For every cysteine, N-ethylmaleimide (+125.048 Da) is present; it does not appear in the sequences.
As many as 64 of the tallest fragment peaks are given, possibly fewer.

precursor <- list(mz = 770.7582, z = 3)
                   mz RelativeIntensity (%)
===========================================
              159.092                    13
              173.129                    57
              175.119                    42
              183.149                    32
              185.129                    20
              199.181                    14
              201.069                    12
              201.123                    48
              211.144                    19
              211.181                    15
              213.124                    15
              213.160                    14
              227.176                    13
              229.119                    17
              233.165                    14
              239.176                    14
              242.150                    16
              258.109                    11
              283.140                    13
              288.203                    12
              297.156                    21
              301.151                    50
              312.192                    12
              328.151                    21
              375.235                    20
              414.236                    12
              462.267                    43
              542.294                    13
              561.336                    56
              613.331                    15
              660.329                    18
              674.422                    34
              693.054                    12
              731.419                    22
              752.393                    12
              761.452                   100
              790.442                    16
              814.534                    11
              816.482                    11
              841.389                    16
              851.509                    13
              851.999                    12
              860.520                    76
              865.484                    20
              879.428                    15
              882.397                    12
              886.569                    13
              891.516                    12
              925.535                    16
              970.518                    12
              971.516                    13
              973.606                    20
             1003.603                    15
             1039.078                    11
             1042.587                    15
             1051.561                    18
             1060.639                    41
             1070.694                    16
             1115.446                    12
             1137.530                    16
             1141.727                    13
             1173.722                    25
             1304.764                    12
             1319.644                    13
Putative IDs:
1. NSVLQACPAQLSLVSLVSSIR (confidence 90%)
Formula: C100H172N28O32S
Monoisotopic mass: 2309.2413 Da
Intensity explained: 57%
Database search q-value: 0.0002
Precursor neutral mass: 2309.253 Da
Stretches of unproven order: N1-V3, P8-Q10
Annotation:
175.119	y1
288.203	y2
375.235	y3
462.267	y4
561.336	y5
674.422	y6
761.452	y7
860.520	y8
973.606	y9
1060.639	y10
1173.722	y11
301.151	b3
414.236	b4
542.294	b5
613.331	b6
841.389	b7
1137.530	b10
283.140	b3-H2O
1319.644	b12-H2O
173.129	internal-LS-CO
201.123	internal-LS
213.160	internal-VL
242.150	internal-LQ
297.156	internal-PAQ

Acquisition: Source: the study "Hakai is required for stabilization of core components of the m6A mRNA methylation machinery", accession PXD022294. Source organism: Drosophila melanogaster. Conditions of this sample: strain: S2R+; material: cells; genotype: control knockdown (lacZ dsRNA). Digest: trypsin. MS instrument: Q Exactive Plus | fragmentation: HCD.